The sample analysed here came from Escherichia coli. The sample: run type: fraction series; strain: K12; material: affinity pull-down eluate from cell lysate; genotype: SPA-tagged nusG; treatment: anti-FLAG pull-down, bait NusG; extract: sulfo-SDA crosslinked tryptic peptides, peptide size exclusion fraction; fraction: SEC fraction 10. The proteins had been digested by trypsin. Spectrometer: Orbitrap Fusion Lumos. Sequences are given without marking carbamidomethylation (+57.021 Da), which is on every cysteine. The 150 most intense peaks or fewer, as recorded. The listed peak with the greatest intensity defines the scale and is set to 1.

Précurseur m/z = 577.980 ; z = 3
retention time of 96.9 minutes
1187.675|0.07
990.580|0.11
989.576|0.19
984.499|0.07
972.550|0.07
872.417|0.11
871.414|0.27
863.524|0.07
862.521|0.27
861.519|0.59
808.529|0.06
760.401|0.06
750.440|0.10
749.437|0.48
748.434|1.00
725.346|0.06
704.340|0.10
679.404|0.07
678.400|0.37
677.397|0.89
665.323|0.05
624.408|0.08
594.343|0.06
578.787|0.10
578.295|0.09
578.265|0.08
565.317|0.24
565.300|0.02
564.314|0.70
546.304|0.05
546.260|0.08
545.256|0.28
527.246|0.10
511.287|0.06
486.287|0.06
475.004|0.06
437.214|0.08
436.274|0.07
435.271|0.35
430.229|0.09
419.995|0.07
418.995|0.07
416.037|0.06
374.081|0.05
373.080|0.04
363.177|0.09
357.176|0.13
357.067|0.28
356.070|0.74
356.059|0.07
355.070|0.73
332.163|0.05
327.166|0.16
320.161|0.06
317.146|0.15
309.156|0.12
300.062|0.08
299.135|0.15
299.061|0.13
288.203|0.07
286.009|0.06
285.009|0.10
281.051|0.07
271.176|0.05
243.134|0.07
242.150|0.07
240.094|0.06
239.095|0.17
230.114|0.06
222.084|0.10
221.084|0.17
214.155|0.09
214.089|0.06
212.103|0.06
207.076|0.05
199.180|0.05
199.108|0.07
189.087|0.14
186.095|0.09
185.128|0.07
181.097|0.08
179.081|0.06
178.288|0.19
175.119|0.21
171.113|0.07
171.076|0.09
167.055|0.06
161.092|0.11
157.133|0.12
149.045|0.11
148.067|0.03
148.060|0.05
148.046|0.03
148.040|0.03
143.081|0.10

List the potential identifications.
STQLDPTQLAIEFLR (99%)

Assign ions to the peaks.
157.133 → int. LA-CO
161.092 → a2
171.076 → b2-H2O
171.113 → int. PT-CO
175.119 → y1
181.097 → int. PT-H2O
185.128 → int. LA
189.087 → b2
199.108 → int. PT
212.103 → int. TQ-H2O
214.155 → int. QL-CO
230.114 → int. TQ
242.150 → int. QL
243.134 → int. IE
271.176 → y2-NH3
288.203 → y2
299.135 → b3-H2O
309.156 → int. PTQ-H2O
317.146 → b3
327.166 → int. PTQ
357.176 → int. QLD
430.229 → b4
435.271 → y3
436.274 → y3 M+1
486.287 → y8-H2O++
511.287 → int. PTQLA
527.246 → b5-H2O
545.256 → b5
546.260 → b5 M+1
546.304 → y4-H2O
564.314 → y4
565.317 → y4 M+1
594.343 → y10++
677.397 → y5
678.400 → y5 M+1
679.404 → y5 M+2
725.346 → b7-H2O
748.434 → y6
749.437 → y6 M+1
750.440 → y6 M+2
861.519 → y7
862.521 → y7 M+1
863.524 → y7 M+2
871.414 → b8
872.417 → b8 M+1
972.550 → y8-NH3
984.499 → b9
989.576 → y8
990.580 → y8 M+1
1187.675 → y10